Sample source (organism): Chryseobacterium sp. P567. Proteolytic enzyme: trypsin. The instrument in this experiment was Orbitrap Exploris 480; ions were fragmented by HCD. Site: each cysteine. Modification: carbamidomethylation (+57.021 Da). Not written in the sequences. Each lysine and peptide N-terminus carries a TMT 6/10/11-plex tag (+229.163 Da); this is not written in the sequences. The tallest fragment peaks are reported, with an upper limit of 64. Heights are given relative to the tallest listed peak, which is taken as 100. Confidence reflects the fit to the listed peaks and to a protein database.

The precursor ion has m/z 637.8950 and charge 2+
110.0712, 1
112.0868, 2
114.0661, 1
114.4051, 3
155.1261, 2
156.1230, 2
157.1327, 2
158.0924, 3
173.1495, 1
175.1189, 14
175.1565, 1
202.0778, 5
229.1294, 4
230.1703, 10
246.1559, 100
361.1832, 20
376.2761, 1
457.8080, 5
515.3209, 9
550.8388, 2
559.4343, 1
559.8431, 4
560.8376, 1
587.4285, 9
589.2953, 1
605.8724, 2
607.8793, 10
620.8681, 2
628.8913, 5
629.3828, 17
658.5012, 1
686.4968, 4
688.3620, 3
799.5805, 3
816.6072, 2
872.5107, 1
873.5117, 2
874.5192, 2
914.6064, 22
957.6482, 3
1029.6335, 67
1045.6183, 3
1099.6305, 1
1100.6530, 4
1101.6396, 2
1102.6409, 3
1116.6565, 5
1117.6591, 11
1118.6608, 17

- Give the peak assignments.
  y1 +R 175.1189
y2 +A 246.1559
y3 +D 361.1832
y5 +LD 589.2953
y6 +V 688.3620
b1 +K 587.4285
b2 +V 686.4968
b3 +L 799.5805
b4 +D 914.6064
b4++ 457.8080
b5 +D 1029.6335
b5++ 515.3209
b6++ +A 550.8388
y1-NH3 158.0924
y2-NH3 229.1294
a1 559.4343
a2 658.5012
parent-H2O++ 628.8913
parent-NH3++ 629.3828
Imm-R-NH3 112.0868
intact tag 230.1703

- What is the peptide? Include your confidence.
  KVLDDAR
ID confidence: very high

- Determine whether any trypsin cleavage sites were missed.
  1 left uncut: after K1.

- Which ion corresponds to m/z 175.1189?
  The peak at m/z 175.1189 is assigned to y1, which represents the last residue (R), charge 1+.

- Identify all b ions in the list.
  b1, b2, b3, b4, b5 and b6.